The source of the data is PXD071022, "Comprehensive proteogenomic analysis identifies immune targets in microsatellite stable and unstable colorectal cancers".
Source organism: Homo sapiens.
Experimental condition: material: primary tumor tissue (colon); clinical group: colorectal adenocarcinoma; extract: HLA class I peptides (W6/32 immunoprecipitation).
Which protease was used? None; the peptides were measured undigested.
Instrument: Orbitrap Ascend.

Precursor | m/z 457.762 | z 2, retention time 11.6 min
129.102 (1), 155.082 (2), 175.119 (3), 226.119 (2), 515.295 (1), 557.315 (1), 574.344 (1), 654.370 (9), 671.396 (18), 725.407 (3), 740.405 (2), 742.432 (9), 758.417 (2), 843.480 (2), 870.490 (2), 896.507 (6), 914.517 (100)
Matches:
1. ATAPSGVRR [99%]
Calculated mass: 913.5094 Da
Intensity explained: 92%
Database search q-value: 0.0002
From protein: Tubulinyl-Tyr carboxypeptidase 1 (VASH1, Q7L8A9)
Order not shown by the fragments: S5-R8
Labelled peaks: 155.082 b2-H2O; 175.119 y1; 226.119 b3-H2O; 557.315 y5-NH3; 574.344 y5; 654.370 y6-NH3; 671.396 y6; 725.407 y7-NH3; 740.405 b8; 742.432 y7; 843.480 y8; 914.517 precursor